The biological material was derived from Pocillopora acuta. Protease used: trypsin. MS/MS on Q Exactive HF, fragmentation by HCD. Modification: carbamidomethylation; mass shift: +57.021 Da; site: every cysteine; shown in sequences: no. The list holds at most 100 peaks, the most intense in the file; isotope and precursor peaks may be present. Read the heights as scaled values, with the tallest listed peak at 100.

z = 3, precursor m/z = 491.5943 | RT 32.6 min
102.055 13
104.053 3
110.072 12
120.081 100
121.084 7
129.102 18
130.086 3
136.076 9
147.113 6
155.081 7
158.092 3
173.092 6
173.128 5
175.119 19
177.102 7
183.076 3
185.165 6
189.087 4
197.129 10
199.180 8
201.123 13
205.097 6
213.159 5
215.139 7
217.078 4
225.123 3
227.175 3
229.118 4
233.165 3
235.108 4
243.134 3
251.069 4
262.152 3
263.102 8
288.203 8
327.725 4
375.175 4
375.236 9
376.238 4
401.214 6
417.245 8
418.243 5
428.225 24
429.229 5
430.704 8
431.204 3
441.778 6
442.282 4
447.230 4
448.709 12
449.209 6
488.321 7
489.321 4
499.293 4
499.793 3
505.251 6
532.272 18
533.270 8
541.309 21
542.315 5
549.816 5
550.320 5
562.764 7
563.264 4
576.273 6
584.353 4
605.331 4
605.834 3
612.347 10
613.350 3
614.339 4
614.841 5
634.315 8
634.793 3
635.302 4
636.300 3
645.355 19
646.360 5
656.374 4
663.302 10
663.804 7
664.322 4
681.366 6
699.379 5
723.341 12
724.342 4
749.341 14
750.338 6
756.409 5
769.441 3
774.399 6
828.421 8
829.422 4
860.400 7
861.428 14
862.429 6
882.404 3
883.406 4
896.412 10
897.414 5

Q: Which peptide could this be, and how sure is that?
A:
1. RVGDIASELDELR (99%)

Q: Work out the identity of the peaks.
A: 102.055 = immonium E | 120.081 = b2-17(2+) | 158.092 = y1-17 | 175.119 = y1 | 262.152 = b5-18(2+) | 288.203 = y2 | 417.245 = y3 | 428.225 = b4 | 429.229 = b4 13C | 532.272 = y4 | 541.309 = b5 | 542.315 = b5 13C | 584.353 = a6 | 612.347 = b6 | 613.350 = b6 13C | 645.355 = y5 | 646.360 = y5 13C | 681.366 = b7-18 | 699.379 = b7 | 774.399 = y6 | 828.421 = b8 | 829.422 = b8 13C | 861.428 = y7 | 862.429 = y7 13C

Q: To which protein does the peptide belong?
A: Myosin motor domain-containing protein (pdam_00004233, A0A3M6UH47, Pocillopora damicornis), residues 1663 to 1675.

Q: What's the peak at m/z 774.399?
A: Peak at m/z 774.399, assigned y6: the last 6 residues (ELDELR), charge 1+.

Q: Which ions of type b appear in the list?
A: b4, b5, b6, b7 and b8.

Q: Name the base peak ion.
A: m/z 120.081, ion b2-17(2+), the first 2 residues (RV), charge 2+ after loss of ammonia.